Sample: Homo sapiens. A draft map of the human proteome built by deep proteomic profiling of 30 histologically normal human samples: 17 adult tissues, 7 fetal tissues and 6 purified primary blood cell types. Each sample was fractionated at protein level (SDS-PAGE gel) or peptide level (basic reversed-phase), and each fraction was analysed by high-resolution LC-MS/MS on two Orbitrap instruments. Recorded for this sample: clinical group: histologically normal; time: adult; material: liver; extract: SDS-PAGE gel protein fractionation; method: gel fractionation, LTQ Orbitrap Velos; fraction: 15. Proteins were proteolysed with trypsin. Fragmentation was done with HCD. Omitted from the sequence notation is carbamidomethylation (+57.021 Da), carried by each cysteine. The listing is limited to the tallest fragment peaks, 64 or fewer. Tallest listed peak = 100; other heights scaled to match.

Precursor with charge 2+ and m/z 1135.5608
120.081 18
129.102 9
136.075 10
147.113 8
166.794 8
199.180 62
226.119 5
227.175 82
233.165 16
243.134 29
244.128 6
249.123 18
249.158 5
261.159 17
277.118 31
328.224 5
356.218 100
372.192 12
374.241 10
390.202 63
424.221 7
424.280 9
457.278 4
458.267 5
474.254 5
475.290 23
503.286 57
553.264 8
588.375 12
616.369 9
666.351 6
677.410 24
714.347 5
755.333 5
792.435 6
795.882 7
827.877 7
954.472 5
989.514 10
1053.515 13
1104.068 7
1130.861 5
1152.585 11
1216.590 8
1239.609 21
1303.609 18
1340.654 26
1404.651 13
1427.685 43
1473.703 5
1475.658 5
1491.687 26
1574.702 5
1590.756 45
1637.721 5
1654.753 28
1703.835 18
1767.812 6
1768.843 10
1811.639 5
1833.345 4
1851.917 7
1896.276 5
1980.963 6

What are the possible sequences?
ILEFLYSTSYNM[+15.9949]DRFINK [0.99]

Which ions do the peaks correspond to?
imm F: 120.081
y1-H2O+: 129.102
imm Y: 136.075
y1+: 147.113
a2+: 199.180
b2+: 227.175
int. LE: 243.134
y2-NH3+: 244.128
int. EF-CO: 249.123
y2+: 261.159
int. EF: 277.118
a3+: 328.224
b3+: 356.218
int. LEF-H2O: 372.192
y3+: 374.241
int. LEF: 390.202
int. FLY: 424.221
a4+: 475.290
b4+: 503.286
int. EFLY: 553.264
a5+: 588.375
b5+: 616.369
y5+: 677.410
y6+: 792.435
y13-CH4SO++: 795.882
y13++: 827.877
y8-CH4SO+: 989.514
y8+: 1053.515
y9-CH4SO+: 1152.585
y10-CH4SO+: 1239.609
y10+: 1303.609
y11-CH4SO+: 1340.654
y11+: 1404.651
y12-CH4SO+: 1427.685
y12+: 1491.687
y13-CH4SO+: 1590.756
y13-NH3+: 1637.721
y13+: 1654.753
y14-CH4SO+: 1703.835

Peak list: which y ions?
y1, y2, y3, y5, y6, y8, y10, y11, y12 and y13.

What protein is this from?
11-beta-hydroxysteroid dehydrogenase 1 (HSD11B1, P28845), residues 275 to 292.

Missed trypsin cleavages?
1 missed: after R14.